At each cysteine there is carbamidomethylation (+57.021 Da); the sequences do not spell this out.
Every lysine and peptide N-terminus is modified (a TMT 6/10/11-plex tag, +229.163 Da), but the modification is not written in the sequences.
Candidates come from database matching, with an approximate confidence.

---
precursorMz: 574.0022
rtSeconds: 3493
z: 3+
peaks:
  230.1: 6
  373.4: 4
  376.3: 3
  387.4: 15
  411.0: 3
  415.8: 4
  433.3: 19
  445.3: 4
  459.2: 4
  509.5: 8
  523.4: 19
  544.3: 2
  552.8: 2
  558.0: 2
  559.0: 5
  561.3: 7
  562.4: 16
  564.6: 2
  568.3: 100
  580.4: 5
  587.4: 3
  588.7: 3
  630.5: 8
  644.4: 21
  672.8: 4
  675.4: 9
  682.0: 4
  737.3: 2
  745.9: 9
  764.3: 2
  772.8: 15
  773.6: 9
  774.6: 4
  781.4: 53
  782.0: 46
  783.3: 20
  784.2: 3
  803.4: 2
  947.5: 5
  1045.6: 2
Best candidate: KGEGSQNQGK
ID confidence: secure, 99%
Elemental formula: C64[13C]12H129N18[15N]3O23
Precursor error: -2.1 ppm
Neutral mass: 1718.985 Da
Order not fixed by the main ion series: G2-E3
Explained peaks: [(376.3, "y1"), (387.4, "b3^2"), (415.8, "b4^2"), (433.3, "y2"), (459.2, "b5^2"), (523.4, "b6^2"), (544.3, "y3-NH3"), (561.3, "y3"), (568.3, "prec-H2O^3"), (580.4, "b7^2"), (587.4, "b1"), (644.4, "b2 or b8^2"), (672.8, "b9^2"), (675.4, "y4"), (803.4, "y5"), (947.5, "y7"), (1045.6, "b6")]

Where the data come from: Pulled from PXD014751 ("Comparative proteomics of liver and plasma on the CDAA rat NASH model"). Sampled organism(s): Rattus norvegicus. Recorded for this sample: strain: Han Wistar (RjHan:WI); time: 12 weeks on diet; diet: CDAA and CSAA animals mixed in one TMT plex. Protease used: trypsin. Recorded with CID fragmentation (instrument: Orbitrap Fusion Lumos). Fragment masses are of low resolution, good to about 0.5 m/z.